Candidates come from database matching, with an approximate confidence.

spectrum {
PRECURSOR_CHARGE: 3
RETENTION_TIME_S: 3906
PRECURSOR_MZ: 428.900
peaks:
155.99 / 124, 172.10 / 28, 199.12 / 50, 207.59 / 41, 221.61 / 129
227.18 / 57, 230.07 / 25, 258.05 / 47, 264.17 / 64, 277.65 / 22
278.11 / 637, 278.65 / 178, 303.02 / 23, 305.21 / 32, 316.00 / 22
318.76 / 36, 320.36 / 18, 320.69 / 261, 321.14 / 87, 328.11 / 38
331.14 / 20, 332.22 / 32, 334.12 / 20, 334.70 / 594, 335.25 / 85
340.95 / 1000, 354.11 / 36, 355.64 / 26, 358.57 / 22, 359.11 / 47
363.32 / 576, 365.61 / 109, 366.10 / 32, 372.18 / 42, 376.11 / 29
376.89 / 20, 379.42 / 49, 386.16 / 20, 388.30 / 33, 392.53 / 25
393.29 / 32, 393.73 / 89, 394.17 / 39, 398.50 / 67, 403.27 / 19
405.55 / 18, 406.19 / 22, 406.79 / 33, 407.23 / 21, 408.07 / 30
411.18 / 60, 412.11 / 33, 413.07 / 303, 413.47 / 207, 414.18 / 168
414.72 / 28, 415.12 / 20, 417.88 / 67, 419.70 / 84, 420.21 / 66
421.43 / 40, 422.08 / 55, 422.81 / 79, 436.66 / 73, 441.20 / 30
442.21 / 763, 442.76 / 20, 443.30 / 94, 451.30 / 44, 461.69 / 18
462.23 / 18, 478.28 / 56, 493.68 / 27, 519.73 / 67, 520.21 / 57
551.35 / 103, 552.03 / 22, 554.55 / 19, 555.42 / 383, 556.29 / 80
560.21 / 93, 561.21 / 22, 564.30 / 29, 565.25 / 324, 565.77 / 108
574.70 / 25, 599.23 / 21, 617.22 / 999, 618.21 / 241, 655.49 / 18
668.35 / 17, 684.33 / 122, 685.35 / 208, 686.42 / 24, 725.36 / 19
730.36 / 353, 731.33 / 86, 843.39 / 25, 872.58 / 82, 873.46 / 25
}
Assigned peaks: 155.99: y1, 221.61: b1(2+), 278.11: b2(2+), 316.00: y2, 334.70: b3(2+), 363.32: b4(2+), 365.61: y6(2+), 413.07: y3, 442.21: b1, 555.42: b2, 556.29: b2 isotope, 560.21: y4, 561.21: y4 isotope, 565.25: b7(2+), 617.22: y5, 618.21: y5 isotope, 725.36: b4, 730.36: y6, 731.33: y6 isotope, 843.39: y7, 872.58: b5, 873.46: b5 isotope
Best match: (tmtpro)-HLLGFPC(cam)H
Conf.: 99%
Runners-up: none close
Modified residues: a TMTpro tag on the N-terminus and carbamidomethylation on C7; Elemental formula: C53[13C]7H90N14[15N]2O13S; Calculated mass: 1283.6770 Da; Matched intensity: 54%; Measured neutral mass: 1283.678 Da

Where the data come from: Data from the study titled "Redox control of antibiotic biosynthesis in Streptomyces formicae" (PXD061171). Sample from Streptomyces formicae. Experimental condition: material: whole-cell biomass; medium: SFM agar; time: 5 days growth. Proteolysis: trypsin. MS instrument: Orbitrap Eclipse | fragmentation: CID. Low-resolution MS/MS; allow 0.5 m/z on fragment masses.